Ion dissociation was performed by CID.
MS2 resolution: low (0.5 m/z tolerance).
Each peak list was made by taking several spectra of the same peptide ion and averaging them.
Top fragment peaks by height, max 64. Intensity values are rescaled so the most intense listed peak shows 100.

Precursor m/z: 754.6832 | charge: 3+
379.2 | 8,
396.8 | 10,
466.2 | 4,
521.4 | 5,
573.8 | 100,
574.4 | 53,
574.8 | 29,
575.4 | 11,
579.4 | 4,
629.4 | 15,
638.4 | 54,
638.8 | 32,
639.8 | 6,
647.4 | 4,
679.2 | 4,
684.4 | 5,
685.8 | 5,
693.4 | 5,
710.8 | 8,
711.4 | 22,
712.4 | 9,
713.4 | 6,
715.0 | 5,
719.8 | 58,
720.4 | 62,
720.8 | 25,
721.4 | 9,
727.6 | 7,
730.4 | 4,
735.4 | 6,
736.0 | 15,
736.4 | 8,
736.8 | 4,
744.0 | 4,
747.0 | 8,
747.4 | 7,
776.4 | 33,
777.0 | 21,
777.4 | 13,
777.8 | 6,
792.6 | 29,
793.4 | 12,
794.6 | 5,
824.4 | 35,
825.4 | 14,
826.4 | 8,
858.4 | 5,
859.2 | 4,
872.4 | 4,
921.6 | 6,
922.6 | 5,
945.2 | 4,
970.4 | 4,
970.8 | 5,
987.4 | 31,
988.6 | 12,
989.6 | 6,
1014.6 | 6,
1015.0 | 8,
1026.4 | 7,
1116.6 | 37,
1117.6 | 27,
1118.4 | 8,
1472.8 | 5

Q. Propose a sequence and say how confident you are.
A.
#1 AYPDTYIYEPQEPSSAAGFR, 99%

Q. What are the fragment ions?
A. 379.2 = y3, 521.4 = y5, 792.6 = y8, 396.8 = y8^2, 921.6 = y9, 573.8 = y11^2, 638.4 = y12^2, 719.8 = y13^2, 776.4 = y14^2, 1014.6 = y18^2, 711.4 = b6, 824.4 = b7, 987.4 = b8, 1116.6 = b9, 736.0 = b12^2, 629.4 = y12-H2O^2, 693.4 = b6-H2O, 712.4 = b6 isotope, 793.4 = y8 isotope, 825.4 = b7 isotope, 988.6 = b8 isotope, 1117.6 = b9 isotope

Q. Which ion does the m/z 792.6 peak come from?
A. m/z 792.6, ion y8, the last 8 residues (PSSAAGFR), charge 1+.

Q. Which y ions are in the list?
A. y3, y5, y8, y9, y11, y12, y13, y14 and y18.